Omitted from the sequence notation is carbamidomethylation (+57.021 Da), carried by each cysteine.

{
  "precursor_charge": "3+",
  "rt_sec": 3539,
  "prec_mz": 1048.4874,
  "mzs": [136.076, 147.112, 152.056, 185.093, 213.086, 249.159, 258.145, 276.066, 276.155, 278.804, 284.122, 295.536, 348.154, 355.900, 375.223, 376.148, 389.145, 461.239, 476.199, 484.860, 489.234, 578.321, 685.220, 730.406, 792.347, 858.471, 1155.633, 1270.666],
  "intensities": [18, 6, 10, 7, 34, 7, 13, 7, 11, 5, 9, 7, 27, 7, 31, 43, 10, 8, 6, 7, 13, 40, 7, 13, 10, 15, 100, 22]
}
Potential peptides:
- FM[+15.9949]NSGQTCVAPDYILCDPSIQNQIVEK	fairly confident, 90%
Formula: C134H211N35O46S3; Calculated monoisotopic mass: 3142.4410 Da; Precursor mass error: -0.2 ppm; Share of listed intensity explained: 80%; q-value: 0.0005; Protein: Aldehyde dehydrogenase, dimeric NADP-preferring (ALDH3A1, P30838); Location: 237-263; Species: Homo sapiens
Peak annotations:
| m/z | ion |
|---|---|
| 136.076 | Imm-Y |
| 147.112 | y1 |
| 185.093 | int. PS |
| 213.086 | int. PD |
| 258.145 | y2-H2O |
| 276.066 | int. CD |
| 276.155 | y2 |
| 284.122 | int. APD |
| 375.223 | y3 |
| 376.148 | int. PDY |
| 389.145 | int. LCD |
| 489.234 | int. PDYI |
| 578.321 | y10++ |
| 730.406 | y6 |
| 858.471 | y7 |
| 1155.633 | y10 |
| 1270.666 | y11 |

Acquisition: The specimen is from Homo sapiens. The peptides result from digestion with trypsin. The peptides were measured on Q Exactive Plus.